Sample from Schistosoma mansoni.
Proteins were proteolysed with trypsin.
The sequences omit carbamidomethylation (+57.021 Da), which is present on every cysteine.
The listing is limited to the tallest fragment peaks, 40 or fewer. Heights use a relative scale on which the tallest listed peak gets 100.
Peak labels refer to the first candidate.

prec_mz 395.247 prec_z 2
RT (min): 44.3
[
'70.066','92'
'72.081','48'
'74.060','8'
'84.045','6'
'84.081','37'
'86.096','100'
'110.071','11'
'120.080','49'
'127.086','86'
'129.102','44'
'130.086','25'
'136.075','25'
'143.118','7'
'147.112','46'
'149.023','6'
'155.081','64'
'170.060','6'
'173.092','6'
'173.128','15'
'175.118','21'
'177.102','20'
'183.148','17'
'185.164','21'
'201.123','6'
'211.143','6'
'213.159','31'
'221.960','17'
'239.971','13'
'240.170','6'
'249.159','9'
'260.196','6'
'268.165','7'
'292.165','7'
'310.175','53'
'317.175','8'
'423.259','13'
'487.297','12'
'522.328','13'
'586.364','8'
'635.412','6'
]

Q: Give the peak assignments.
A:
70.066	imm. P
72.081	imm. V
84.081	imm. K-NH3
86.096	imm. L/I
127.086	a2
129.102	y1-H2O
130.086	y1-NH3
136.075	imm. Y
147.112	y1
155.081	b2
183.148	internal-PI-CO
185.164	internal-IV-CO
211.143	internal-PI
213.159	internal-IV
240.170	a3
268.165	b3
292.165	y2-H2O
310.175	y2
423.259	y3
522.328	y4
635.412	y5

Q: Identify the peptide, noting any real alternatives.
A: GPIVIYK - confident